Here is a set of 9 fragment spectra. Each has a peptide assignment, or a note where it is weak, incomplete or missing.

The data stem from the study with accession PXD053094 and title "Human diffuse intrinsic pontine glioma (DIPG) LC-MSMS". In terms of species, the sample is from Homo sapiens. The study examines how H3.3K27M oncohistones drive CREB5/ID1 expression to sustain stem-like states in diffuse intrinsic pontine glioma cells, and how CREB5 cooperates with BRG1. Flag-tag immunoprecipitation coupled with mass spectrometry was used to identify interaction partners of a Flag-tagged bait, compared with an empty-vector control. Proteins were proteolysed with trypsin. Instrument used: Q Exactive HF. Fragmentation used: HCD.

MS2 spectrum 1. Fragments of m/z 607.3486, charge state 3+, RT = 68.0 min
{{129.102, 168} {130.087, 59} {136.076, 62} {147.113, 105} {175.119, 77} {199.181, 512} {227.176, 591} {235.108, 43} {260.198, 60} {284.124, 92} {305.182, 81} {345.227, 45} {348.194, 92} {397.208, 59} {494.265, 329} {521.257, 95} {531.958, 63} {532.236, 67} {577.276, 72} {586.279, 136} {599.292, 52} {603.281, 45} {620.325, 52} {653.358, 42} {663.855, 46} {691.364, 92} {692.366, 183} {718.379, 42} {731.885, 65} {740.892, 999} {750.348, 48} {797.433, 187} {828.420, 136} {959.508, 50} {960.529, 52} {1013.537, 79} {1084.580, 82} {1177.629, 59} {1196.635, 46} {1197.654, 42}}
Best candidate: LLLPGELAK[Carbamidomethyl]HAVSEGTK [85%]; other [15%]
Molecular formula: C81H138N22O25; Cleavages seen: 13 of 16
Ion assignments:
129.102 → y1-H2O
130.087 → y1-NH3
147.113 → y1
199.181 → a2
227.176 → b2
284.124 → int. PGE
305.182 → y3
397.208 → int. LPGE
494.265 → y14(3+)
521.257 → y5
531.958 → y15(3+)
620.325 → y6
653.358 → int. PGELAK[Carbamidomethyl]
663.855 → y12(2+)
691.364 → y7
692.366 → y13(2+)
731.885 → y14-H2O(2+)
740.892 → y14(2+)
797.433 → y15(2+)
828.420 → y8
1013.537 → y9
1084.580 → y10
1197.654 → y11

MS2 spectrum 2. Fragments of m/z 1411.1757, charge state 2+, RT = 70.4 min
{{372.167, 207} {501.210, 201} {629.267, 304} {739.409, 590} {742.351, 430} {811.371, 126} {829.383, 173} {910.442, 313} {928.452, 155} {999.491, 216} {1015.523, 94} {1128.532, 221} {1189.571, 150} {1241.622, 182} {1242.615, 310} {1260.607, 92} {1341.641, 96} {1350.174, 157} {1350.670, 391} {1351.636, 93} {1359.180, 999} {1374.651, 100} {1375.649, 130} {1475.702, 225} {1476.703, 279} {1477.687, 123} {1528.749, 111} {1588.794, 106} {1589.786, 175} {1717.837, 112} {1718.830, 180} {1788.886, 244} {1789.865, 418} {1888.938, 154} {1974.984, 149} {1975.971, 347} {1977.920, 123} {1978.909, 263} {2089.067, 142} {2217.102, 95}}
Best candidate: AYHEQLTVAEITNAC[Carbamidomethyl]FEPANQM[Carbamidomethyl]VK [30%]; other [70%]
Ion assignments:
372.167 → b3
501.210 → b4
629.267 → b5
742.351 → b6
1375.649 → y23(2+)
1977.920 → b17
1978.909 → b17+i

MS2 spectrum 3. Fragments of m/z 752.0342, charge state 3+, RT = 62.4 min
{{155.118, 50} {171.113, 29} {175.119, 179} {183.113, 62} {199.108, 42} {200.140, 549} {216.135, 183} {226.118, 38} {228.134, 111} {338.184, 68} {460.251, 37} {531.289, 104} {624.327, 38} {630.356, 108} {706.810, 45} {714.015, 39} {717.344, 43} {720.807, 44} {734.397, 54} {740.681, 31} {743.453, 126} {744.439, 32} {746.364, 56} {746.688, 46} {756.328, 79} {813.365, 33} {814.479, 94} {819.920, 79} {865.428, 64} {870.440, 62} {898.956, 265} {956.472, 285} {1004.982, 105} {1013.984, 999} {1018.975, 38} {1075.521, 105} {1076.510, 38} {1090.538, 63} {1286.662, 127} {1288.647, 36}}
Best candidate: NIDDGTSD[Dehydrated]RPYSHALVAGIDR [45%]; NIDDGTS[Dehydrated]DRPYSHALVAGIDR [20%]; NIDDGTSDRPYS[Dehydrated]HALVAGIDR [20%]; other [15%]
Positional isomers that this scan does not fully resolve.
Ion assignments, assuming the first:
171.113 → int. VA
175.119 → y1
200.140 → a2
228.134 → b2
460.251 → y4
531.289 → y5
630.356 → y6
714.015 → y20(3+)
720.807 → b13(2+)
746.364 → precursor-NH3(3+)
756.328 → b14(2+)
814.479 → y8
819.920 → y15(2+)
870.440 → y16(2+)
898.956 → y17(2+)
956.472 → y18(2+)
1004.982 → y19-H2O(2+)
1013.984 → y19(2+)

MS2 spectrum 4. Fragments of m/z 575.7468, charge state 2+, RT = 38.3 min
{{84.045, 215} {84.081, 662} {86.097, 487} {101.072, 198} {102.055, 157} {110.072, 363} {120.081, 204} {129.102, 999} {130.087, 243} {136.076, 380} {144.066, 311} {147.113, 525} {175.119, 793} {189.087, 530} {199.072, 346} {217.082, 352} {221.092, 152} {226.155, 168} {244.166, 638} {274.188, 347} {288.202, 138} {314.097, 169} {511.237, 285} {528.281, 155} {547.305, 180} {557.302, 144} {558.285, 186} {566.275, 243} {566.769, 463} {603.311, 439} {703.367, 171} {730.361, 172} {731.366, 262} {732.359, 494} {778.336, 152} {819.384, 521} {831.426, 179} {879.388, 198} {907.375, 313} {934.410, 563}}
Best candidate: DTDSEE[Carbamidomethyl]EIR [35%]; DTDSEEE[Carbamidomethyl]IR [35%]; other [30%]
Positional isomers that this scan does not fully resolve.
Ion assignments, assuming the first:
84.045 → imm E-H2O
86.097 → imm L/I
102.055 → imm E
175.119 → y1
189.087 → a2
199.072 → b2-H2O
217.082 → b2
288.202 → y2
314.097 → b3-H2O
603.311 → y4
732.359 → y5
819.384 → y6
934.410 → y7

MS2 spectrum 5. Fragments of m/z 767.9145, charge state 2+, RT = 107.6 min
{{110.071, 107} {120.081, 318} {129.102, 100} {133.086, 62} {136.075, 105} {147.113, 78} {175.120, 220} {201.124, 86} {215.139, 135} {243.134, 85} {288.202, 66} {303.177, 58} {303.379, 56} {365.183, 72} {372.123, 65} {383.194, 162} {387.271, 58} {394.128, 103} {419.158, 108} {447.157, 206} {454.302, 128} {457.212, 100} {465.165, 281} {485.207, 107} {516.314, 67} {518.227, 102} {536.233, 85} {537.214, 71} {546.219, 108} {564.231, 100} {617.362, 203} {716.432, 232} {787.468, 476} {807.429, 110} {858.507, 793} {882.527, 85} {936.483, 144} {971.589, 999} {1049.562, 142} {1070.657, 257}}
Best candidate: EIC[Trioxidation]AVLAAVTEVIR [90%]
Molecular formula: C65H115N17O23S; Cleavages seen: 12 of 13
Ion assignments:
175.120 → y1
201.124 → int. VT
215.139 → a2
243.134 → b2
288.202 → y2
387.271 → y3
394.128 → b3
447.157 → b4-H2O
465.165 → b4
516.314 → y4
546.219 → b5-H2O
564.231 → b5
617.362 → y5
716.432 → y6
787.468 → y7
858.507 → y8
971.589 → y9
1070.657 → y10

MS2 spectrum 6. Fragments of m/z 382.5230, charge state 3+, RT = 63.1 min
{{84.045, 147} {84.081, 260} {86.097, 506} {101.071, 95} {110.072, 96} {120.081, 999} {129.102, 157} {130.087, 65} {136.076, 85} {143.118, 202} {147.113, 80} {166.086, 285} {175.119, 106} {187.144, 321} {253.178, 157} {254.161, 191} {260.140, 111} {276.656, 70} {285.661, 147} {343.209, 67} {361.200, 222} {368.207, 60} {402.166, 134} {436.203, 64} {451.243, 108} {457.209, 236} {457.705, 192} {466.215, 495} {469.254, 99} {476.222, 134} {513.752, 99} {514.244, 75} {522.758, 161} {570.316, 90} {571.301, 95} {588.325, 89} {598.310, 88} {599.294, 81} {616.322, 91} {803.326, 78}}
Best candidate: TIAQDYGVLK plus a calcium ion in place of two protons (+37.947 Da), site not determined [40%]; other [60%]
Ion assignments:
84.045 → imm Q-NH3
84.081 → imm K-NH3
86.097 → imm L/I
101.071 → imm Q
129.102 → y1-H2O
130.087 → y1-NH3
136.076 → imm Y
147.113 → y1
187.144 → a2
457.209 → y8-H2O(2+)
457.705 → y8-NH3(2+)
466.215 → y8(2+)
513.752 → y9-H2O(2+)
514.244 → y9-NH3(2+)
522.758 → y9(2+)

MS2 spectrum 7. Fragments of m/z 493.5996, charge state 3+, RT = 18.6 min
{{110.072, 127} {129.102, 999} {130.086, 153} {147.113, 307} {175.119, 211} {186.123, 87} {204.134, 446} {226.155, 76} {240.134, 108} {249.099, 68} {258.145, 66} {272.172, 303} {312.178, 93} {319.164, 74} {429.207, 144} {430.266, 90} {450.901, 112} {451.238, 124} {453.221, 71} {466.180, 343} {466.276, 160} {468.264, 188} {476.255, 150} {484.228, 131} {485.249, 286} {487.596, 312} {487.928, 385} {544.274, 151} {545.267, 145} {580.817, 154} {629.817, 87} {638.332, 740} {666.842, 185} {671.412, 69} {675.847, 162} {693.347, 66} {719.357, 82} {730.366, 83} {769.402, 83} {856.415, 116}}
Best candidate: RRPE[Carbamidomethyl]NPKPQDGK [25%]; [Carbamidomethyl]-RRPENPKPQDGK [5%]; other [70%]
Positional isomers that this scan does not fully resolve.
Ion assignments, assuming the first:
129.102 → y1-H2O
130.086 → y1-NH3
147.113 → y1
186.123 → y2-H2O
204.134 → y2
226.155 → int. PK
319.164 → y3
429.207 → y4-H2O
468.264 → b7(2+)
487.596 → precursor-H2O(3+)
487.928 → precursor-NH3(3+)
544.274 → y5
580.817 → b9(2+)
629.817 → b10-NH3(2+)
638.332 → b10(2+)
666.842 → b11(2+)
693.347 → b5-NH3

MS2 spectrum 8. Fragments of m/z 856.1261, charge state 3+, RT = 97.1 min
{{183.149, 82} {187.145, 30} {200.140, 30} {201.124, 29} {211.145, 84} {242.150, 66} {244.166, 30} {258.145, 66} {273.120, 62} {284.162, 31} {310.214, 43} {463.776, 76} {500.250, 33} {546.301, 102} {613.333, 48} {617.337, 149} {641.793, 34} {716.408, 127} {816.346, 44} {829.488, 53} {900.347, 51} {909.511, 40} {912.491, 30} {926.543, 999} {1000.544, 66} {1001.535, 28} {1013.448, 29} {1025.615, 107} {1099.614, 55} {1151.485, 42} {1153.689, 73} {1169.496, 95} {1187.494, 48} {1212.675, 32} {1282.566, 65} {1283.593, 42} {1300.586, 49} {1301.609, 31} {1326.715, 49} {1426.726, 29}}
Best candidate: TSIED[Dehydrated]QDELSSLLQVPLVAGTVNR [20%]; TSIEDQD[Dehydrated]ELSSLLQVPLVAGTVNR [20%]; T[Dehydrated]SIEDQDELSSLLQVPLVAGTVNR [10%]; TSIE[Dehydrated]DQDELSSLLQVPLVAGTVNR [10%]; other [40%]
Positional isomers that this scan does not fully resolve.
Ion assignments, assuming the first:
183.149 → int. PL-CO
201.124 → int. SI
211.145 → int. PL
242.150 → int. LQ
258.145 → int. GTV
284.162 → b3-H2O
310.214 → int. VPL
463.776 → y9(2+)
546.301 → y5
617.337 → y6
716.408 → y7
829.488 → y8
900.347 → b8
909.511 → y9-NH3
926.543 → y9
1013.448 → b9
1025.615 → y10
1153.689 → y11
1169.496 → b11-H2O
1187.494 → b11
1282.566 → b12-H2O
1300.586 → b12

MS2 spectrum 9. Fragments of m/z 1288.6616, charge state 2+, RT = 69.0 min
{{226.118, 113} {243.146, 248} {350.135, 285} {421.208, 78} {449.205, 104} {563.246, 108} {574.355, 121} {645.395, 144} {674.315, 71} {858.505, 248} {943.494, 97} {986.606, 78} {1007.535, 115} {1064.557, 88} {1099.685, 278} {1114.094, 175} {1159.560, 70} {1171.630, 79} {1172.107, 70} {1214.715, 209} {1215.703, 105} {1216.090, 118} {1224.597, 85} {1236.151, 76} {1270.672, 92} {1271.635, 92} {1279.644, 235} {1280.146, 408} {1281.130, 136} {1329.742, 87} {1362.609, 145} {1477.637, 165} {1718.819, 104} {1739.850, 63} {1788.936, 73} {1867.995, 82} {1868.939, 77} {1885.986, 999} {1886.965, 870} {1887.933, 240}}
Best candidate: SFDVNKPGC[Propionamide]EVDDLKGGVAGGSILK [70%]; other [30%]
Ion assignments:
243.146 → int. NK
350.135 → b3
421.208 → a4
449.205 → b4
563.246 → b5
574.355 → y6
645.395 → y7
674.315 → b6-NH3
858.505 → y10
943.494 → y19(2+)
986.606 → y11
1007.535 → y20(2+)
1064.557 → y21(2+)
1099.685 → y12
1114.094 → y22(2+)
1214.715 → y13
1236.151 → y24-H2O(2+)
1279.644 → precursor-H2O(2+)
1280.146 → precursor-NH3(2+)
1329.742 → y14
1362.609 → b12
1477.637 → b13
1718.819 → b15
1788.936 → y18
1867.995 → y19-H2O
1868.939 → y19-NH3
1885.986 → y19